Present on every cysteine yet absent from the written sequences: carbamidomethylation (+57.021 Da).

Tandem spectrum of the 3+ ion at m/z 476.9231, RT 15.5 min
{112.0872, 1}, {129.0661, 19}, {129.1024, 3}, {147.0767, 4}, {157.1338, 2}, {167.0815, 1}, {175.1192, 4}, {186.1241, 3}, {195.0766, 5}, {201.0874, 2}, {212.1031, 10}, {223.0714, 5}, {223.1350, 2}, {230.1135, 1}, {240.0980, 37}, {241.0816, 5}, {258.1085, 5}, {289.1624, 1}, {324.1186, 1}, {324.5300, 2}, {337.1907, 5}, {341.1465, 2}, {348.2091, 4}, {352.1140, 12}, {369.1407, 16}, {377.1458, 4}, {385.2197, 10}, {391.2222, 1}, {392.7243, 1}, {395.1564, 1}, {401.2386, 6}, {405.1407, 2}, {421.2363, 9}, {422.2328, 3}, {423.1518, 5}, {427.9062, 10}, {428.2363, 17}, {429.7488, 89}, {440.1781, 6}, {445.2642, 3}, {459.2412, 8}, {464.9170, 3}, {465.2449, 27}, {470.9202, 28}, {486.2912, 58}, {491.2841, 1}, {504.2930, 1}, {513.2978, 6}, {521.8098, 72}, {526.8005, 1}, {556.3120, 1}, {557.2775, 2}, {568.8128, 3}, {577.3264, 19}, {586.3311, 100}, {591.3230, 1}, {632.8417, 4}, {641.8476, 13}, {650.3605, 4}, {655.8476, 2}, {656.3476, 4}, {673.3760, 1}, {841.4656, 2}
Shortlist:
- EQEALGKVERNR - 99%
Modified residues: none
Elemental formula: C58H101N21O21
Calculated mass: 1427.7481 Da
Precursor mass error: -0.4 ppm
Bond coverage: 11 of 11
Measured neutral mass: 1427.747 Da
Ion assignments: 586.3311: y10++, 429.7488: y7++, 521.8098: y9++, 486.2912: y8++, 240.0980: b2-H2O, 470.9202: p-H2O+++, 577.3264: y10-H2O++, 428.2363: b8++, 369.1407: b3-H2O, 641.8476: y11-NH3++, 385.2197: int(VER), 421.2363: y7-NH3++, 513.2978: y9-NH3++, 440.1781: b4-H2O, 401.2386: y6++, 241.0816: b2-NH3, 337.1907: y5++, 258.1085: b2, 656.3476: y5-NH3, 650.3605: y11++, 348.2091: y9+++, 175.1192: y1, 445.2642: y3, 186.1241: int(GK), 557.2775: y4-NH3, 223.1350: y3++, 201.0874: int(EA), 841.4656: y7-NH3, 289.1624: y2, 112.0872: Imm-R-NH3, 391.2222: y10+++, 230.1135: a2, 673.3760: y5, 392.7243: y6-NH3++

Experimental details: The sample: run type: standard. Fragmentation mode: HCD. Origin: chemical peptide synthesis.